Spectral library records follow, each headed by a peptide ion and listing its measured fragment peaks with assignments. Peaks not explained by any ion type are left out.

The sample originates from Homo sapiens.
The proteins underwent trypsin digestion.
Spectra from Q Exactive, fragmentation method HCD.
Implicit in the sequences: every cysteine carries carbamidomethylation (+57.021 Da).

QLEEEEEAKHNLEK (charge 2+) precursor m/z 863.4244
101.072   25 [a1]
102.056   70 [imm E]
110.072   35 [imm H]
129.103   72 [y1-H2O]
130.087   31 [y1-NH3]
147.113   66 [y1]
214.156   202 [a2]
224.140   53 [b2-H2O]
225.124   68 [b2-NH3]
241.082   56 [internal EE-H2O]
242.151   110 [b2]
258.147   55 [y2-H2O]
259.094   107 [internal EE]
276.156   79 [y2]
353.184   42 [b3-H2O]
354.167   65 [b3-NH3]
370.127   40 [internal EEE-H2O]
371.194   64 [b3]
388.137   41 [internal EEE]
389.242   55 [y3]
482.226   31 [b4-H2O]
483.208   39 [b4-NH3]
500.236   25 [b4]
503.284   80 [y4]
612.254   39 [b5-NH3]
622.335   27 [y5-H2O]
640.344   158 [y5]
660.791   46 [b11-NH3 2+]
669.318   33 [y11-H2O 2+]
678.330   36 [y11 2+]
716.840   36 [b12-H2O 2+]
717.343   41 [b12-H2O 2+ iso1]
733.843   37 [y12-H2O 2+]
742.848   74 [y12 2+]
768.446   54 [y6]
781.364   103 [b13-H2O 2+]
790.370   61 [b13 2+]
799.388   59 [y13 2+]
839.477   87 [y7]
854.416   495 [precursor-H2O 2+]
854.910   999 [precursor-NH3 2+]
968.521   76 [y8]
1097.562   88 [y9]
1226.603   74 [y10]
1320.587   28 [b11-NH3]
1338.617   26 [y11-NH3]
1355.650   76 [y11]
1466.681   25 [y12-H2O]
1484.698   90 [y12]
Match probability: 0.99

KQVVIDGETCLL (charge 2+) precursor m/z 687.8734
101.072   329 [imm Q]
102.056   411 [imm E]
132.102   271 [y1]
133.044   999 [imm C(cam)]
227.176   177 [y2-H2O]
240.135   253 [b2-NH3]
245.187   704 [y2]
356.231   363 [b3]
405.220   183 [y3]
455.299   495 [b4]
476.761   175 [b9-H2O 2+]
485.767   168 [b9 2+]
568.386   544 [b5]
683.413   282 [b6]
740.440   173 [b7]
869.476   509 [b8]
952.513   282 [b9-H2O]
970.523   286 [b9]
1130.554   541 [b10]
Match probability: 0.99